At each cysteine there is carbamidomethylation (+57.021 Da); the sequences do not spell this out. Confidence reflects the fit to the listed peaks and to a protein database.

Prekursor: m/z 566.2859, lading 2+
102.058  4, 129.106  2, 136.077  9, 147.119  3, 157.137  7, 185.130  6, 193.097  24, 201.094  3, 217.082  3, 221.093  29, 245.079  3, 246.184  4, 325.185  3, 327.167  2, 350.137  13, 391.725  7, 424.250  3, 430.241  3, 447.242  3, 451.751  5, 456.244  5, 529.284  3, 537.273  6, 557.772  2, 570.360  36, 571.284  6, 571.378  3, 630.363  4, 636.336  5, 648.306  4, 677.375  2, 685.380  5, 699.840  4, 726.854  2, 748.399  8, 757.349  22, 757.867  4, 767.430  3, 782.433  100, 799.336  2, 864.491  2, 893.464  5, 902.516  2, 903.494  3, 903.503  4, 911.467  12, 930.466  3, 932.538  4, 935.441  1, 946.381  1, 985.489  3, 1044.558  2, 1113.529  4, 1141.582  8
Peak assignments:
ion	m/z
imm. Y	136.077
a2	193.097
b2	221.093
y2	246.184
int PNI	325.185
b3	350.137
y7^2	391.725
y8-18^2	447.242
y8^2	456.244
p-17^2	557.772
y5	570.360
int PDPNIV	636.336
y6	685.380
y7	782.433
y8-18	893.464
y8	911.467
Possible identities:
1. GYEPDPNIVK (high, 99%)
Modifications: none | Chemical formula: C51H78N12O17 | Calculated monoisotopic mass: 1130.5608 Da | Precursor mass error: -3.1 ppm | Backbone bonds with an ion: 5 of 9 | Order not shown by the fragments: G1-Y2, P6-I8, V9-K10

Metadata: Proteolysis: trypsin.